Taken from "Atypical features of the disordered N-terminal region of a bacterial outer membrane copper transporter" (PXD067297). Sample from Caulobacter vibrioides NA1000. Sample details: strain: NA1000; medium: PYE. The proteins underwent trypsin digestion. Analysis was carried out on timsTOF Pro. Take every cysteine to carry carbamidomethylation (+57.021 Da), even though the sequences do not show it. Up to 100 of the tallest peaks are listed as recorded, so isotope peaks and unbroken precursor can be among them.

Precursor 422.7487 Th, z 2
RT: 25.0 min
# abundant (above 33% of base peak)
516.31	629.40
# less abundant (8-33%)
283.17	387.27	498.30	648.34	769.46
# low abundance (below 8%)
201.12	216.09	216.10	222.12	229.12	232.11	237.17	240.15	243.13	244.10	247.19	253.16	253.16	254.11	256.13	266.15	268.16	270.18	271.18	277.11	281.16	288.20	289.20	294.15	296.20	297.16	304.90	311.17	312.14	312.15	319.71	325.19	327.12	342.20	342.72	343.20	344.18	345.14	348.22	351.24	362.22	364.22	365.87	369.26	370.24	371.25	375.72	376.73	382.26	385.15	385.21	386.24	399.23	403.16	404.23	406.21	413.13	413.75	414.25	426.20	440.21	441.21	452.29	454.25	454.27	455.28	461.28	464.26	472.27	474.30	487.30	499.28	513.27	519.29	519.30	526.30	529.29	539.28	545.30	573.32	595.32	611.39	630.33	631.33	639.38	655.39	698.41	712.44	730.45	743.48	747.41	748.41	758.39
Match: GGTLEVIR, near certain, 99%
Modified residues: none
Theoretical neutral mass: 843.4814 Da
Mass error: +1.7 ppm
Cleavages seen: 5 of 7
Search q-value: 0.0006
Protein match: Large ribosomal subunit protein bL25 (rplY, B8GZU9)
Taxon: Caulobacter vibrioides
Observed mass: 843.483 Da
Marked peaks:
216.10: b3
243.13: int LE
271.18: y2-NH3
288.20: y2
311.17: b4-H2O
342.20: int LEV
344.18: int TLE
387.27: y3
413.75: precursor-H2O²⁺
414.25: precursor-H2O²⁺ iso1
440.21: b5-H2O
498.30: y4-H2O
499.28: y4-NH3
516.31: y4
539.28: b6-H2O
611.39: y5-H2O
629.40: y5
712.44: y6-H2O
730.45: y6
769.46: y7-H2O